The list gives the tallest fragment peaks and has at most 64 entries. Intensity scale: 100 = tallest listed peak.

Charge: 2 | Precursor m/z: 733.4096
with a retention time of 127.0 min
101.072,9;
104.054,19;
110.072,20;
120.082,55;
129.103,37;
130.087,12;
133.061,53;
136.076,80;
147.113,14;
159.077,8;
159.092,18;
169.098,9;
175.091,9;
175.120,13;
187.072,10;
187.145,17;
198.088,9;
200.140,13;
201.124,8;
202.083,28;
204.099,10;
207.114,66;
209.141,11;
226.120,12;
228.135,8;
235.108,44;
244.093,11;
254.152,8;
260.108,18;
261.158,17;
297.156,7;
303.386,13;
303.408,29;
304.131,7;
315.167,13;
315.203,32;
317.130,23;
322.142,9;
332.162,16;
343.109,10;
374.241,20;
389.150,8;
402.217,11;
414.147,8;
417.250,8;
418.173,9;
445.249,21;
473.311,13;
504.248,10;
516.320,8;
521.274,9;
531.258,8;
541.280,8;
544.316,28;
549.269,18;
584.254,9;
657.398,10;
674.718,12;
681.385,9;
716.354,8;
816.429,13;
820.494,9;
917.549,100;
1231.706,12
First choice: AYSNLPSFLVLNK [0.99]
Modifications: none
Chemical formula: C69H108N16O19
Precursor mass error: +4.8 ppm
Share of listed intensity explained: 58%
Backbone bonds with an ion: 8 of 12
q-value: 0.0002
From protein: GTPase Era, mitochondrial (Dmel\CG7488, Q9VG07)
Position in protein: 171-183
Protein's organism: Drosophila melanogaster
Order taken from the database: A1-Y2, N4-L5, S7-L9
Fragment assignments: y8 = 917.549; imm. Y = 136.076; a2 = 207.114; imm. F = 120.082; b2 = 235.108; y1-18 = 129.103; PSFLV internal = 544.316; SN internal = 202.083; LPSF internal = 445.249; y3 = 374.241; b5 = 549.269; y2 = 261.158; PSF internal = 332.162; y1 = 147.113; SNL internal = 315.167; NL-28 internal = 200.140; y4 = 473.311; y1-17 = 130.087; y11 = 1231.706; PSFLVL internal = 657.398; b3 = 322.142; b4-18 = 418.173; a5 = 521.274; y7 = 820.494; NL internal = 228.135; b5-18 = 531.258; b3-18 = 304.131; SNL-18 internal = 297.156

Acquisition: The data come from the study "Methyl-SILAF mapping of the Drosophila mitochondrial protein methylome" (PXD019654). Material from Drosophila melanogaster was analysed. The peptides come from proteins digested with trypsin. For these spectra the fragmentation method was HCD.